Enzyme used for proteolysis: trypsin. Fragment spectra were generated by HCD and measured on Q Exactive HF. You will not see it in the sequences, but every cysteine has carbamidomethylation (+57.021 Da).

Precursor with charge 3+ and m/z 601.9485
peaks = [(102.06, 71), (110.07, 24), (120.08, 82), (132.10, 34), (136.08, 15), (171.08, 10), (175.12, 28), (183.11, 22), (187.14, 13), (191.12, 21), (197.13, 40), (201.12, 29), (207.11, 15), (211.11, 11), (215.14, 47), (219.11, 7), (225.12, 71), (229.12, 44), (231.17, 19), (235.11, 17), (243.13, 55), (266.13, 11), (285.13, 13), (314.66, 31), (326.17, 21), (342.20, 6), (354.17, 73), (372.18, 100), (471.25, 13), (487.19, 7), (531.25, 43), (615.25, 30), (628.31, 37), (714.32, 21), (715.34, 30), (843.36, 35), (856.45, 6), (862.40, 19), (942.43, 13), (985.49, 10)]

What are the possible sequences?
HFSDQVEVFSPPGSDR, probability 0.99

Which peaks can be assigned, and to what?
102.06 [imm. E]; 110.07 [imm. H]; 120.08 [imm. F]; 175.12 [y1+]; 266.13 [y5++]; 285.13 [b2+]; 314.66 [y6++]; 487.19 [b4+]; 531.25 [y5+]; 615.25 [b5+]; 628.31 [y6+]; 714.32 [b6+]; 715.34 [y7+]; 843.36 [b7+]; 862.40 [y8+]; 942.43 [b8+]